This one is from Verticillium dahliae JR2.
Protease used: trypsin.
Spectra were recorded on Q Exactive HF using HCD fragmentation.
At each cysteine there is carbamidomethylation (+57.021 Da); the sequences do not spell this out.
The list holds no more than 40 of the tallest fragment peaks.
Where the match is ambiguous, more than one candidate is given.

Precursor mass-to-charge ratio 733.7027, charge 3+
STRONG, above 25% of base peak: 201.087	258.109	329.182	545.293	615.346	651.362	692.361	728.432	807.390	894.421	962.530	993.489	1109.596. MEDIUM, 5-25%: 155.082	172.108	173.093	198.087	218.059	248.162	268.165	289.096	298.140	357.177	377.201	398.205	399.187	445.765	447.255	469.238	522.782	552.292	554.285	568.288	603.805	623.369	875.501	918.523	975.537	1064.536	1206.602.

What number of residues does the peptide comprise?
21 residues in total.

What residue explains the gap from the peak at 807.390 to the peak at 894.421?
Observed 87.031, residue mass 87.032, matched to serine (S).

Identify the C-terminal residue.
It is lysine (K).

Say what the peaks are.
248.162  y2
377.201  y3
545.293  y5
692.361  y6
807.390  y7
894.421  y8
993.489  y9
1064.536  y10
155.082  b2
268.165  b3
552.292  b5
651.362  b6
918.523  b9
975.537  b10
568.288  b11(2+)
1206.602  b12
603.805  b12(2+)
623.369  a6
173.093  int. AE-CO
201.087  int. AE
218.059  int. GC
289.096  int. GCA
298.140  int. PAE
399.187  int. PAET

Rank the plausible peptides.
GPLFHVPGLGCAVSDFPAETK
Estimated confidence: 0.99

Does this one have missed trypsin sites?
No site was missed.

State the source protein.
Peptide hydrolase (BJF96_g2107, A0A2J8CBT3), residues 121 to 141.

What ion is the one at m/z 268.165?
The signal at m/z 268.165 is annotated b3: the first 3 residues (GPL), charge 1+.

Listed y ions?
y2, y3, y5, y6, y7, y8, y9 and y10.